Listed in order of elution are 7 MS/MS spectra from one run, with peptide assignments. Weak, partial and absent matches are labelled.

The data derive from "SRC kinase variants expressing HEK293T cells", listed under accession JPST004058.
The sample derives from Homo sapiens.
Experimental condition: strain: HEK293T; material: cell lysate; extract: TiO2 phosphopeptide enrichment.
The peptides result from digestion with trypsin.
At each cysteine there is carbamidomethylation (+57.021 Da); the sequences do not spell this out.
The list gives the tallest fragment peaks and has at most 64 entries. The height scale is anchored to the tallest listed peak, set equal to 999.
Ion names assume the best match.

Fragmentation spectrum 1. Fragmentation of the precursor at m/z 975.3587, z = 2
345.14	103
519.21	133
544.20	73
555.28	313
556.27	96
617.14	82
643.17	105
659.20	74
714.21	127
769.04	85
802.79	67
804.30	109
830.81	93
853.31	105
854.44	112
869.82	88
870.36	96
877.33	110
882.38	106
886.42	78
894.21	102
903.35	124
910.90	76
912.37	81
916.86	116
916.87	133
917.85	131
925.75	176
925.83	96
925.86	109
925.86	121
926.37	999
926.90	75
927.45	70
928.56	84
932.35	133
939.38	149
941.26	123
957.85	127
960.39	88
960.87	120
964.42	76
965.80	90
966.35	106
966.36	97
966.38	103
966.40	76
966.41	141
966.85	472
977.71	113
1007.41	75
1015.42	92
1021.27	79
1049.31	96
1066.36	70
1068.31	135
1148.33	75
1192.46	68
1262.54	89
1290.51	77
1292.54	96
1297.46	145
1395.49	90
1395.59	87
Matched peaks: no assignments
First choice: no confident match

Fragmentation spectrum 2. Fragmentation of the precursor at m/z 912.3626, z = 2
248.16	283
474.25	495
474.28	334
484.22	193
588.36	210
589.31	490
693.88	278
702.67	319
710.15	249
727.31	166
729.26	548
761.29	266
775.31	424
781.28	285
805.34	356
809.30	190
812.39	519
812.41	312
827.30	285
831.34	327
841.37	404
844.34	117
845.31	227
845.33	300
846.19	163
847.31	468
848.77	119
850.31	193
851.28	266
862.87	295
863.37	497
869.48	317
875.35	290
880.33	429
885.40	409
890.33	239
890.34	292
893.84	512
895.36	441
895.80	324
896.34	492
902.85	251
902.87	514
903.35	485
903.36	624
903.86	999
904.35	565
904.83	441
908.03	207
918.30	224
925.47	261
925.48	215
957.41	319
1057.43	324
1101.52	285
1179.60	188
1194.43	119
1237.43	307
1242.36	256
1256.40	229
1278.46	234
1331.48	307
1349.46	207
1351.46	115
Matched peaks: no assignments
First choice: no reliable match

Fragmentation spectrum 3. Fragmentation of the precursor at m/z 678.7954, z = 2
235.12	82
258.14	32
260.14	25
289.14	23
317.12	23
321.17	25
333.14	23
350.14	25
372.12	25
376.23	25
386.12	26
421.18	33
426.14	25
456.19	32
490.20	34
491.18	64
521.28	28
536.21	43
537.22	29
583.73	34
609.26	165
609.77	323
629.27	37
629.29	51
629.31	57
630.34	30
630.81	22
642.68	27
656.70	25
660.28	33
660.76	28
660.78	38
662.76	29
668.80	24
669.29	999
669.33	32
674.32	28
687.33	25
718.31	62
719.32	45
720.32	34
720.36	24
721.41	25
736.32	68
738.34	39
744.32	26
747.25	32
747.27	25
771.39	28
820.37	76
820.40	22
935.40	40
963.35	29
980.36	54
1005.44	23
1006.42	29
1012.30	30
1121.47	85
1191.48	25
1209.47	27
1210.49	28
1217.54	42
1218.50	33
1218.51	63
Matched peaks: no assignments
First choice: unassigned

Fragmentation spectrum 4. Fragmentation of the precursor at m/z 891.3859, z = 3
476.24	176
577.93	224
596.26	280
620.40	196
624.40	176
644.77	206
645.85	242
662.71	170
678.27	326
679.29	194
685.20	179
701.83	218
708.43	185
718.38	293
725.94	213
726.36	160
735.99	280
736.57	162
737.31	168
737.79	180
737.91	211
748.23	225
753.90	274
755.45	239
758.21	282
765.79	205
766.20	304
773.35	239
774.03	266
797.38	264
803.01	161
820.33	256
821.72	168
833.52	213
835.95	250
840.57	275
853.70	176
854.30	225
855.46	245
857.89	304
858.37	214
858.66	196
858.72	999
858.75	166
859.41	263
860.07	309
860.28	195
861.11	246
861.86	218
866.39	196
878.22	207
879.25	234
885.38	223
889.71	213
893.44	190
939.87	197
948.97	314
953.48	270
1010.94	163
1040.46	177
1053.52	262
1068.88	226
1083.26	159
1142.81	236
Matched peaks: no assignments
First choice: no confident match

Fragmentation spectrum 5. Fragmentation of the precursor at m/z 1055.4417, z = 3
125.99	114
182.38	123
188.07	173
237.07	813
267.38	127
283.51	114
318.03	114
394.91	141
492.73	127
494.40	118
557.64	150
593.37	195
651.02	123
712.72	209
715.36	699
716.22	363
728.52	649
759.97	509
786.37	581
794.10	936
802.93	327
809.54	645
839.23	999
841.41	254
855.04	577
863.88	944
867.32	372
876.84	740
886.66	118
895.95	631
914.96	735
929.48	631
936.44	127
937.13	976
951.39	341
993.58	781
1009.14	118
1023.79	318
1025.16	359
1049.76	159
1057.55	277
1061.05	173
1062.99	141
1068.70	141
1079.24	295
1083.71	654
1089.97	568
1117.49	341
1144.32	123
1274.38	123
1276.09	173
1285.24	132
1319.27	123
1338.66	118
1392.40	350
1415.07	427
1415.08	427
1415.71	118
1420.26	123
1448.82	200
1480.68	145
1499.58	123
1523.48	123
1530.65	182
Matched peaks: no assignments
First choice: unassigned

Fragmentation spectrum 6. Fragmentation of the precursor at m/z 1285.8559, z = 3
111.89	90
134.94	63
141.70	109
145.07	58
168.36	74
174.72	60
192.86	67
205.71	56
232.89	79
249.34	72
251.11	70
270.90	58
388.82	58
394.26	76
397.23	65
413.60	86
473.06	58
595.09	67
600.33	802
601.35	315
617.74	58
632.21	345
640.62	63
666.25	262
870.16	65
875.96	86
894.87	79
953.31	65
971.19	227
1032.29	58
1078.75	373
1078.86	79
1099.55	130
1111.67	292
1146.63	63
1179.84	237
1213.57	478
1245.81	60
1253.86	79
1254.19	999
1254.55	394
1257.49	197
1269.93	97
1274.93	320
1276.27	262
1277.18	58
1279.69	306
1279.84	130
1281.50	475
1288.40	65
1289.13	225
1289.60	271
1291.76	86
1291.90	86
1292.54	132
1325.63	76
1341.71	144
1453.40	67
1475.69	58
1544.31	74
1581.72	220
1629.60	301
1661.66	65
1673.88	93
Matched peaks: no assignments
First choice: no peptide assigned

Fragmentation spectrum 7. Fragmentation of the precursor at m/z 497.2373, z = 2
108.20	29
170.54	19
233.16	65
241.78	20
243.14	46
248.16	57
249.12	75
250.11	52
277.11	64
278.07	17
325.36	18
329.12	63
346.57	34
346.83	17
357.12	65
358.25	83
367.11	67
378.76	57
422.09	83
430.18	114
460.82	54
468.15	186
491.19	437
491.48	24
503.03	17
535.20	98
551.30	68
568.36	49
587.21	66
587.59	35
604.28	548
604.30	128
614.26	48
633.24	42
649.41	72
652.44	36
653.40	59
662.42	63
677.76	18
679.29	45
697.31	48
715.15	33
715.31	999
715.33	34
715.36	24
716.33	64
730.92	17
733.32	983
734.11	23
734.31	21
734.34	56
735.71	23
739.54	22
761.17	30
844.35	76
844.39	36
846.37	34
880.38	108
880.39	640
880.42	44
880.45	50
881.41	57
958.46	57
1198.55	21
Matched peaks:
y5-H2O 715.31
y5 733.32
y6 880.39
y4 604.28
y3 491.19
int ELY(ph)T 587.21
a2 233.16
int EL 243.14
First choice: LFELY(ph)TK
Posterior probability: 80%
Runners-up: none in contention